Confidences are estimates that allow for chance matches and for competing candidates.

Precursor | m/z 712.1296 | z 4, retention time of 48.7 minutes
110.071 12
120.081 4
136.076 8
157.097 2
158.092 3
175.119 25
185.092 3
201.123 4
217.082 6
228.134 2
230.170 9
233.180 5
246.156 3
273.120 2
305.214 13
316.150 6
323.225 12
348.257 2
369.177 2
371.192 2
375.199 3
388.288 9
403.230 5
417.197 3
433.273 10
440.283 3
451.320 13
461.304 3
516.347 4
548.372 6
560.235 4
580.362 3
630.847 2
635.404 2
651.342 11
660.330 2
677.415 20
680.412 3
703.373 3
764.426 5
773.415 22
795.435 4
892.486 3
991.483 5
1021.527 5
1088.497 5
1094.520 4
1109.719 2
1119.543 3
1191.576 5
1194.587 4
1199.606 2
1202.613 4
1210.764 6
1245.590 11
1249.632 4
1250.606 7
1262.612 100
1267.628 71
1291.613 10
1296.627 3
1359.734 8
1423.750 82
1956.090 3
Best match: TDVTPSTTSPPSYDSVTK[+304.2071]PEK[+304.2071], probability 0.90
Molecular formula: C112[13C]14H203N25[15N]4O44; Calculated mass: 2844.4890 Da; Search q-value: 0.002; From protein: Sodium channel protein type 2 subunit alpha (Scn2a, P04775); Position in protein: 1963-1983; Organism: Rattus norvegicus; Stretches of unproven order: T1-D2, P5-S9, P10-V16
Fragment annotation: 136.076: immonium Y; 217.082: b(2); 305.214: cleaved tag; 316.150: b(3); 417.197: b(4); 451.320: y(1); 580.362: y(2); 677.415: y(3); 1109.719: y(4); 1210.764: y(5); 1956.090: y(12)

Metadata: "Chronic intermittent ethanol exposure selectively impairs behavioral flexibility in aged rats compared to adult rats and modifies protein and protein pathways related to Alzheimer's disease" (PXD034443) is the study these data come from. Source organism: Rattus norvegicus. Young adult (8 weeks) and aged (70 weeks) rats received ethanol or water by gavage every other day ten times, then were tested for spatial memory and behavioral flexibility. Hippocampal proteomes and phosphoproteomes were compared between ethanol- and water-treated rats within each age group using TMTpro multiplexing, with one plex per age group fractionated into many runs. Recorded for this sample: material: hippocampus; time: young adult (8 weeks old at start); tmt mix: ethanol gavage and water gavage rats; fraction: 18. Digestion protease: trypsin. What were the spectra measured on? Q Exactive HF.